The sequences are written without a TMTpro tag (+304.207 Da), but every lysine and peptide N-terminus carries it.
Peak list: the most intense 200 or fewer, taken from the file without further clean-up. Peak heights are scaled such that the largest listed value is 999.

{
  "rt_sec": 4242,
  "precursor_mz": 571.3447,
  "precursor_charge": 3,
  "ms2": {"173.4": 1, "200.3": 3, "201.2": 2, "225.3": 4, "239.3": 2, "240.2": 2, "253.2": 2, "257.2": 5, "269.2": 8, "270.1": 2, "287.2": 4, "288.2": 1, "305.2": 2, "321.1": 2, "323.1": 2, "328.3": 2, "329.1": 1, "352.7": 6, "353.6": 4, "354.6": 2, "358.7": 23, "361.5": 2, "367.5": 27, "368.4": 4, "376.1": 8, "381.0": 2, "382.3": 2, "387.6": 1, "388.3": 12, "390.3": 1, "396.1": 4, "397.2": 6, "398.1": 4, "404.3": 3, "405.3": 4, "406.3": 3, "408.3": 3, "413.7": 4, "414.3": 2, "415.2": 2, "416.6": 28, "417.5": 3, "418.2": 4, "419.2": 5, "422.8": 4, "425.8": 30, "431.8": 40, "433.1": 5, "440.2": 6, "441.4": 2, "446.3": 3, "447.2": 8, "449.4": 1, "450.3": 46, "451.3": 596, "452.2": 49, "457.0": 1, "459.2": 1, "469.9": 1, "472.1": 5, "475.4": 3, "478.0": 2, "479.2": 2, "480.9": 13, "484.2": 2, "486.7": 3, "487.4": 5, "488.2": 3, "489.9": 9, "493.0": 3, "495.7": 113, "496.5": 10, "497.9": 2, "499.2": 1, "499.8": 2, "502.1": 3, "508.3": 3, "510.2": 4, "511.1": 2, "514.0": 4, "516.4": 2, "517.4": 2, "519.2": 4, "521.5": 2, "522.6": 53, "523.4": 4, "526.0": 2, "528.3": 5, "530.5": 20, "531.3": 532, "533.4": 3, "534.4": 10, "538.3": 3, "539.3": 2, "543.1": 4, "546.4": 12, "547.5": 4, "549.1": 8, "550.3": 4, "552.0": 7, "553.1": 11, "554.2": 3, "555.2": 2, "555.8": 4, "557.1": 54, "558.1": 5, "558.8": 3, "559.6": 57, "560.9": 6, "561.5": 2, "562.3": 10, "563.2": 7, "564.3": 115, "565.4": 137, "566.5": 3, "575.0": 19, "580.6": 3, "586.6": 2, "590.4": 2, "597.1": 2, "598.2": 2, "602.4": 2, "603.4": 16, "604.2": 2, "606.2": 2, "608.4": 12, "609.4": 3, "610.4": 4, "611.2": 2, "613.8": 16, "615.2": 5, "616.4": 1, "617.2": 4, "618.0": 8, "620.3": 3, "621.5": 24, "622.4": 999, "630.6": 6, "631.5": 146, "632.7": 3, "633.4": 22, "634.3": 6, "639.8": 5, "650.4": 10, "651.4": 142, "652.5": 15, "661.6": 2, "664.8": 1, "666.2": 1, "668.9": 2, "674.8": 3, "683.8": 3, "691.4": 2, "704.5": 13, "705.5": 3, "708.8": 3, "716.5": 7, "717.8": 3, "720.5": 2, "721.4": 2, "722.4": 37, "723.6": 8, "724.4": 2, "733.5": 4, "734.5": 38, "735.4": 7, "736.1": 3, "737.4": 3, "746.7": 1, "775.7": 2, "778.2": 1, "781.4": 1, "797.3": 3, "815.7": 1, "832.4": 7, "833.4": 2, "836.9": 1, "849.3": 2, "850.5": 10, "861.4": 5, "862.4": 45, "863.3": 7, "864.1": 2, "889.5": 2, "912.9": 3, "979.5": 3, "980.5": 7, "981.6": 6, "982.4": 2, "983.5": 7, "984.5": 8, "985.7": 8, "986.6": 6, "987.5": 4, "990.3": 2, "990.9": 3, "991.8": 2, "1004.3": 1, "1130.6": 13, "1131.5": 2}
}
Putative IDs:
  AASSLQQASLK, 99%
PTMs: only the fixed ones
Formula: C62[13C]14H132N16[15N]4O23
Monoisotopic mass: 1711.0125 Da
Precursor error: -0.2 ppm
Explained intensity: 75%
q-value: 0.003
Source protein: Stress-70 protein, mitochondrial (Hspa9, P38647)
Neutral mass: 1711.012 Da
Stretches of unproven order: A1-S4
Annotation: 622.4 (b10-H2O++); 451.3 (y1); 531.3 (b8++); 631.5 (b10++); 651.4 (y3); 565.4 (parent-H2O+++); 564.3 (y2); 495.7 (b7++); 452.2 (y1 isotope); 862.4 (b6); 431.8 (b6++); 734.5 (b5); 722.4 (y4); 425.8 (y5++); 621.5 (b4); 358.7 (b5-H2O++); 652.5 (y3 isotope); 723.6 (y4 isotope); 735.4 (b5 isotope); 863.3 (b6 isotope)

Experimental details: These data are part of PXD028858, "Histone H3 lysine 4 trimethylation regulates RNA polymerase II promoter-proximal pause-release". The sample material stems from Mus musculus. Experimental condition: strain: E14 embryonic stem cells, DPY30-mAID; material: cells; extract: immunoprecipitate; mixed conditions: vehicle (DMSO) 0 h and auxin 8 h; anti-RNA polymerase II and IgG control pull-downs. Enzyme: trypsin. Acquisition details: instrument Orbitrap Fusion Lumos, fragmentation CID. The fragment scans are low resolution (about ±0.5 m/z).